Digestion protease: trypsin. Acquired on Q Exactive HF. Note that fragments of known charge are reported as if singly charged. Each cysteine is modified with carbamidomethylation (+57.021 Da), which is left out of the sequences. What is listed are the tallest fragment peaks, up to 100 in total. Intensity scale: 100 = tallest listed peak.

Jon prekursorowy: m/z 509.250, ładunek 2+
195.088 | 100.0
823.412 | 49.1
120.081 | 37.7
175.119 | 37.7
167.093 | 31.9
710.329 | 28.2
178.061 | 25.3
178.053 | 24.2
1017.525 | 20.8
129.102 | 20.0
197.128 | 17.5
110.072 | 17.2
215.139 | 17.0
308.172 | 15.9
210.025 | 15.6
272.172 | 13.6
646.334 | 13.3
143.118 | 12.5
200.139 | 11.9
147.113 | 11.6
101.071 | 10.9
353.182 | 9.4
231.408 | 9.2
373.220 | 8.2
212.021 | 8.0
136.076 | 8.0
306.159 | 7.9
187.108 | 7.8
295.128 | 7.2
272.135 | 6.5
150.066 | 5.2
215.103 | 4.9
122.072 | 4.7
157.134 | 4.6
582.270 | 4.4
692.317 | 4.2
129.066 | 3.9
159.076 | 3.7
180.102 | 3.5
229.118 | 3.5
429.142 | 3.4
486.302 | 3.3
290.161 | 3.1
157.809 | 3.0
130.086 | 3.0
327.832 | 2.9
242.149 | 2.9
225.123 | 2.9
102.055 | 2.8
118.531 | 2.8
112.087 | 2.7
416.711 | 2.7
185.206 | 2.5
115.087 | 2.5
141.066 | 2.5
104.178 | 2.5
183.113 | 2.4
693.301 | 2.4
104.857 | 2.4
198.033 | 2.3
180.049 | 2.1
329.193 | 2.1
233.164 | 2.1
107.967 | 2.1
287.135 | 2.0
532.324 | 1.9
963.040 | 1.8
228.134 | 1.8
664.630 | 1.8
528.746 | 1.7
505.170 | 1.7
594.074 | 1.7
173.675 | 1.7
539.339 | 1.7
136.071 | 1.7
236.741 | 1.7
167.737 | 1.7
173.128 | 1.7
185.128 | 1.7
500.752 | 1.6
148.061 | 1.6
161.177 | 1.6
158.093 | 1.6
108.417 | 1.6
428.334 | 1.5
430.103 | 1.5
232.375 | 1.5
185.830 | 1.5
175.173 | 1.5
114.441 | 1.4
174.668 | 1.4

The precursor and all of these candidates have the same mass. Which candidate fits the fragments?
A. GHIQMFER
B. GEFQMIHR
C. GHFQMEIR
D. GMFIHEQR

Which one? A, GHIQMFER. Tally of matched b and y ions: 6 for A, 1 for B, 3 for C and 1 for D.

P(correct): 0.95
Peak annotations: y1 175.12, y4 582.27, y5 710.33, y6 823.41, b2 195.09, b3 308.17, y1-NH3 158.09, y2-NH3 287.14, y5-H2O 692.32, y5-NH3 693.30, b3-H2O 290.16, a2 167.09, IQ internal 242.15, Imm-Q 101.07, Imm-E 102.06, Imm-H 110.07, Imm-R-NH3 112.09, Imm-F 120.08